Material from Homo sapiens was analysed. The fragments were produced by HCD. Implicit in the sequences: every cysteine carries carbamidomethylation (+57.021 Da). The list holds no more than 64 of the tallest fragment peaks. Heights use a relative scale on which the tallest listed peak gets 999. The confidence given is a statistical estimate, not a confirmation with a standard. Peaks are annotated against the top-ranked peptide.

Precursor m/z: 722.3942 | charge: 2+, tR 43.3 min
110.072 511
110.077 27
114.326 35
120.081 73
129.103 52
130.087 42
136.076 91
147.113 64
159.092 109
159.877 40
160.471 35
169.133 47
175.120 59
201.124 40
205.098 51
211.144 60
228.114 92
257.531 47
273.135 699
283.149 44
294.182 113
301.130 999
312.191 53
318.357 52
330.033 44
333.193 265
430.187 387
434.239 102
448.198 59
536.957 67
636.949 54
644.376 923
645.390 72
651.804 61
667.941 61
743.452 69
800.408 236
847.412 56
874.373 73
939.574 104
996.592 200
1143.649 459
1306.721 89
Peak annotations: Imm-H at 110.072 | Imm-F at 120.081 | y1-H2O at 129.103 | y1-NH3 at 130.087 | Imm-Y at 136.076 | y1 at 147.113 | Imm-W at 159.092 | internal FG at 205.098 | internal PL at 211.144 | a2 at 273.135 | internal PLT-H2O at 294.182 | b2 at 301.130 | internal PLT at 312.191 | y2 at 333.193 | b3-H2O at 430.187 | y3 at 434.239 | b3 at 448.198 | y5 at 644.376 | y6 at 743.452 | b7 at 800.408 | y8 at 939.574 | y9 at 996.592 | y10 at 1143.649 | y11 at 1306.721
Call: HYFGPVVPLTWK (99%)
Precursor mass error: +1.9 ppm
Share of listed intensity explained: 85%
Bond coverage: 9 of 11
Protein's organism: Homo sapiens
Measured neutral mass: 1442.774 Da